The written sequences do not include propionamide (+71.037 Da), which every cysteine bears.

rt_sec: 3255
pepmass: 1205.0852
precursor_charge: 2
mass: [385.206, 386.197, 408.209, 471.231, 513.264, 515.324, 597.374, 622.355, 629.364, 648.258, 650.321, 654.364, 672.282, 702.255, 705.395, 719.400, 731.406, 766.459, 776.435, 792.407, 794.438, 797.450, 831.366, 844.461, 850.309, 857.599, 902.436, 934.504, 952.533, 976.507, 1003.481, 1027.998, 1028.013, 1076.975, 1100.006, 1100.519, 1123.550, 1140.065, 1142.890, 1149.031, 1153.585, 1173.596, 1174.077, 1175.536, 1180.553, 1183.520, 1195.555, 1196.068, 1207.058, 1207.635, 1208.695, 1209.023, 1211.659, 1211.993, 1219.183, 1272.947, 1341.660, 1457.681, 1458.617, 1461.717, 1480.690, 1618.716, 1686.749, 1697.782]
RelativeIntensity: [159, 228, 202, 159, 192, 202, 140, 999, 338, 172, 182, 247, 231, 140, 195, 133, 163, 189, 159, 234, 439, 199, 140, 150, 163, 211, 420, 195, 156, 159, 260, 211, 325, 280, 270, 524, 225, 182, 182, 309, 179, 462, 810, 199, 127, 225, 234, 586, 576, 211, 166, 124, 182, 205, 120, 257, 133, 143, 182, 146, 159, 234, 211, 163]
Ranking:
#1 IPGSPAVTAASSNTDM[Oxidation]TYGGLASPK | probable
Mods: oxidation on M16 | Theoretical neutral mass: 2408.1530 Da | Share of listed intensity explained: 29% | Bonds covered: 9 of 24 | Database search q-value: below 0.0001 | Taxon: Homo sapiens | Precursor neutral mass: 2408.156 Da | Order taken from the database: I1-P2, G3-S4, P5-V7, A10-S11, S12-N13, T14-Y18, L21-K25
Marked peaks: y4-NH3 385.21; y5 515.32; b7 622.36; y7 629.36; b8-H2O 705.40; b9-H2O 776.44; b9 794.44; b11-H2O 934.50; y10-CH4SO 976.51; y21²⁺ 1028.00; y23²⁺ 1100.01; b13 1153.59; precursor-H2O²⁺ 1196.07; y14 1457.68; y15-CH4SO 1480.69; y17 1686.75

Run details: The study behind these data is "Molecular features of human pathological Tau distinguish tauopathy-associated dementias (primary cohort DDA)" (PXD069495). The sample comes from Homo sapiens. enzyme=trypsin. MS used: timsTOF Pro.